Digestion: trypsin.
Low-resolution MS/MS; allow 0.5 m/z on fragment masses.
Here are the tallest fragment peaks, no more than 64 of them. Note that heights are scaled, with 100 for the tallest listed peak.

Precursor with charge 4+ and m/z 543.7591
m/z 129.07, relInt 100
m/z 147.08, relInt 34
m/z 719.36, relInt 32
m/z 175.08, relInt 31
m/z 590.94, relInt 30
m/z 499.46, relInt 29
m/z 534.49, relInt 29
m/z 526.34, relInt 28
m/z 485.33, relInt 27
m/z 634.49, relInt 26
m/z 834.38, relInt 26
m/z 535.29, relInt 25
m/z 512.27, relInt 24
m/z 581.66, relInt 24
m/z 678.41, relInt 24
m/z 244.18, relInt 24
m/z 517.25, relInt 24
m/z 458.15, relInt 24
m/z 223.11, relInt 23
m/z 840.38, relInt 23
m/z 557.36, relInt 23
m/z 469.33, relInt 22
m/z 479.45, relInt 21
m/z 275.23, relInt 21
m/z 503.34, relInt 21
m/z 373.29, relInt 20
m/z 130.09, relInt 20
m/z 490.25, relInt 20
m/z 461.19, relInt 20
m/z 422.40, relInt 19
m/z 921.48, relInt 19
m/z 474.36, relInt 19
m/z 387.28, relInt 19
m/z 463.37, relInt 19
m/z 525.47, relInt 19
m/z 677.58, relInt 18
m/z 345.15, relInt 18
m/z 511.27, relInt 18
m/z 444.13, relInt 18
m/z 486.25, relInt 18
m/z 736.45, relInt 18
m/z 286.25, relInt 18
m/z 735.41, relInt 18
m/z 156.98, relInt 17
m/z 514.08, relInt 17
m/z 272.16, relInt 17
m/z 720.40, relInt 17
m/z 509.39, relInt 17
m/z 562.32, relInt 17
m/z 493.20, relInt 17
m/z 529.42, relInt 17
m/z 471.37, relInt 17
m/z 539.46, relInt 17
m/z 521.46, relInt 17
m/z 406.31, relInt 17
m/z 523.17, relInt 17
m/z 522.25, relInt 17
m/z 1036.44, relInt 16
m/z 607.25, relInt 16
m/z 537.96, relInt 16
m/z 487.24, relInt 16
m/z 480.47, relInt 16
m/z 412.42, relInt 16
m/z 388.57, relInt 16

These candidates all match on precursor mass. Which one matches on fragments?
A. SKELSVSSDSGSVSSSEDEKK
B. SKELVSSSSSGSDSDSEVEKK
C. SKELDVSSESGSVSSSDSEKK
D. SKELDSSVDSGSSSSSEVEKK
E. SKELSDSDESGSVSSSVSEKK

Best fit: B
b and y ion matches: 8 for A, 17 for B, 4 for C, 9 for D and 7 for E.

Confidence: almost certain, 99%
Ions assigned: 129.07 [y1-H2O]; 147.08 [y1]; 275.23 [y2]; 345.15 [b3]; 458.15 [b4]; 461.19 [y8(2+)]; 485.33 [y4-H2O]; 503.34 [y4]; 525.47 [b11(2+)]; 557.36 [b5]; 562.32 [y10(2+)]; 590.94 [y11(2+)]; 634.49 [y12(2+)]; 719.36 [y6]; 720.40 [y6 isotope]; 834.38 [y7]; 921.48 [y8]; 1036.44 [y9]